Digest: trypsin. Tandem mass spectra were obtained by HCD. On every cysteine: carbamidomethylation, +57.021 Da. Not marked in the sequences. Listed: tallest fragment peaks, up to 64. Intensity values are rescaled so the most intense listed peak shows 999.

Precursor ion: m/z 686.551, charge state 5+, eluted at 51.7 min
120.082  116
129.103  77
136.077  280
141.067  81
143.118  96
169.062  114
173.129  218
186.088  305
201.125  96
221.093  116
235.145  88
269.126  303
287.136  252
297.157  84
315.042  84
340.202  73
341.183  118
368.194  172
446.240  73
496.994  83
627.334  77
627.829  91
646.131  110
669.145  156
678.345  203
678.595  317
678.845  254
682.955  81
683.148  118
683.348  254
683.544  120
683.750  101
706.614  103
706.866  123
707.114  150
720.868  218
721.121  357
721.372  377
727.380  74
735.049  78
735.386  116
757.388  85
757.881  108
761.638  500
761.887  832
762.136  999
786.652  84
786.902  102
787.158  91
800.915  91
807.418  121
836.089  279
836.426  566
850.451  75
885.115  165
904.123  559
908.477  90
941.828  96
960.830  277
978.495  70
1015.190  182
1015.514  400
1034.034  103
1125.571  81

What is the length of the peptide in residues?
30 residues long.

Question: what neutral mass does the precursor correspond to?
Applying (m/z − 1.00728) × 5 yields 3427.719 Da.

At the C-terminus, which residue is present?
R (arginine).

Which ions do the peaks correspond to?
446.240 = y4, 850.451 = y7 +EFK, 978.495 = y8 +Q, 1125.571 = y9 +F, 627.334 = y10 2+ +K, 727.380 = y12 2+ +AE, 800.915 = y13 2+ +F, 908.477 = y15 2+ +SK, 735.049 = y18 3+ +HHL, 836.089 = y21 3+ +SSE, 885.115 = y22 3+ +F, 904.123 = y23 3+ +G, 941.828 = y24 3+ +L, 960.830 = y25 3+ +G, 1015.190 = y26 3+ +Y, 186.088 = b2 +AN, 287.136 = b3 +T, 683.348 = y11-NH3 2+, 169.062 = b2-NH3, 269.126 = b3-H2O, 368.194 = b4-H2O, 1015.514 = b19-NH3 2+, 682.955 = precursor-H2O 5+, 683.148 = precursor-NH3 5+, 120.082 = immonium F, 136.077 = immonium Y, 735.386 = y18 3+ M+1, 836.426 = y21 3+ M+1

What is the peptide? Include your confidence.
ANTVYGLGFSSEHHLSKFAEKFQEFKEAAR 99%

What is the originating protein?
Homer protein homolog 1 (HOMER1, Q86YM7), residues 82 to 111.

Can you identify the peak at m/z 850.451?
m/z 850.451 represents y7, namely the last 7 residues (EFKEAAR), charge 1+.